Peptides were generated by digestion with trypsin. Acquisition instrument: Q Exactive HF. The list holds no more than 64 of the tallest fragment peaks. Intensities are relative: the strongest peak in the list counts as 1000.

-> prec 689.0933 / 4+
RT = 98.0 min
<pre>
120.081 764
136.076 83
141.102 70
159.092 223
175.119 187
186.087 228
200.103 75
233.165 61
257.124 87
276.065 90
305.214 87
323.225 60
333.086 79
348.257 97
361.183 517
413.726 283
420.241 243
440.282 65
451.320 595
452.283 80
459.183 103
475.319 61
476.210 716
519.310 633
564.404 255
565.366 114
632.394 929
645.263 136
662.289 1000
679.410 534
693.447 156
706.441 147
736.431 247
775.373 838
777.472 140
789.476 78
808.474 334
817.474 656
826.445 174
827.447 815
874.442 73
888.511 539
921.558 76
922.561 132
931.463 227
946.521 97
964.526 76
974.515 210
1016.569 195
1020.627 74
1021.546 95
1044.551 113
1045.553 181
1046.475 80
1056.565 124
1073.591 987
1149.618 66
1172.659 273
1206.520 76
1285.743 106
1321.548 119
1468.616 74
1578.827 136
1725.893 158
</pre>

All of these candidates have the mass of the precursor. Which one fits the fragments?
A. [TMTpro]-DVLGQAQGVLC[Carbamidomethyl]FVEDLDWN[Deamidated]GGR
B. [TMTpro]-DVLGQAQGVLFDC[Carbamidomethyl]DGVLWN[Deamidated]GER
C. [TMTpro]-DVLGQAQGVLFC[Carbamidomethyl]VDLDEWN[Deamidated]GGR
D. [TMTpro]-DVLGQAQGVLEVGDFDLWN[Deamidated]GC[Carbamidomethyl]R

Choice B, [TMTpro]-DVLGQAQGVLFDC[Carbamidomethyl]DGVLWN[Deamidated]GER. The number of matched b and y ions is 11 for A, 19 for B, 12 for C and 11 for D.

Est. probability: 99%
Peak identities:
120.08,imm. F
159.09,imm. W
175.12,y1
186.09,internal GQ
200.10,internal QA
257.12,internal GQA
276.07,internal DC[Carbamidomethyl]
305.21,whole tag
333.09,internal C[Carbamidomethyl]DG
361.18,y3
420.24,b1
459.18,y4-NH3
476.21,y4
519.31,b2
632.39,b3
645.26,y5-NH3
662.29,y5
775.37,y6
789.48,a5
817.47,b5
874.44,y7
888.51,b6
931.46,y8
1016.57,b7
1056.57,b8-NH3
1073.59,b8
1172.66,b9
1206.52,y10
1285.74,b10
1321.55,y11
1468.62,y12